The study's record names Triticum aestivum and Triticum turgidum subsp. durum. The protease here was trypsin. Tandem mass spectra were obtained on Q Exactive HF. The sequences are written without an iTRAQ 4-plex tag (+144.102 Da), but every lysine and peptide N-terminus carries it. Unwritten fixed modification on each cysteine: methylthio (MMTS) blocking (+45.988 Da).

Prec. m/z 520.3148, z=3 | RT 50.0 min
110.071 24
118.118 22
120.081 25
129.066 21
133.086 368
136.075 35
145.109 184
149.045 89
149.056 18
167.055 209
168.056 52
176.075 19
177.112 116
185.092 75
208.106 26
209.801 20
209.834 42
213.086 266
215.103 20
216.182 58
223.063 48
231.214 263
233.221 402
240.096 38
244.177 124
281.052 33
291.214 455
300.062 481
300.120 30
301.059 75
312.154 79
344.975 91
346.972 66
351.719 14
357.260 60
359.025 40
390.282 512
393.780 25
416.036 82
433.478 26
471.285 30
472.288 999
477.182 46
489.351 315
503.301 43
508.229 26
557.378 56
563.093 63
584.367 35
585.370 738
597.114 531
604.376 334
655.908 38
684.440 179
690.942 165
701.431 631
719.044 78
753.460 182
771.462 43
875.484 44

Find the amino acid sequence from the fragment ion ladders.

The 3+ precursor at m/z 520.3148 corresponds to a neutral mass of 1557.923 Da.

The y series goes from the C-terminus, and its starting value is water plus a proton (19.018):
y1 291.214: +272.196 = K(+144.10)
y2 390.282: +99.068 = V
y3 489.351: +99.069 = V
y4 604.376: +115.025 = D
y5 701.431: +97.055 = P
y7 875.484: +174.053 = possibly S + S
How far from the last y ion to MH+? 683.45 = residues left unassigned

b series read N-terminus first; origin at a proton (1.007):
b1 244.177: +243.170 = V with the terminal +144.10
b2 357.260: +113.083 = L/I
b3 472.288: +115.028 = D
b4 585.370: +113.082 = L/I
b5 684.440: +99.070 = V
b6 771.462: +87.022 = S

The complement of y 701.431 lies 87.04 from b 771.462: S

The match is VIDLVSSPDVVK (calculated mass 1557.922 Da). Note that the steps do not separate L from I.

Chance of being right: 0.99
Assignments: 472.288 [b3]; 585.370 [b4]; 701.431 [y5]; 390.282 [y2]; 291.214 [y1]; 604.376 [y4]; 489.351 [y3]; 213.086 [internal-PD]; 145.109 [intact tag]; 753.460 [b6-H2O]; 684.440 [b5]; 244.177 [b1]; 312.154 [internal-PDV]; 185.092 [internal-SP]; 357.260 [b2]; 216.182 [a1]; 557.378 [a4]; 875.484 [y7]; 771.462 [b6]; 300.120 [internal-SPD]; 215.103 [internal-DV]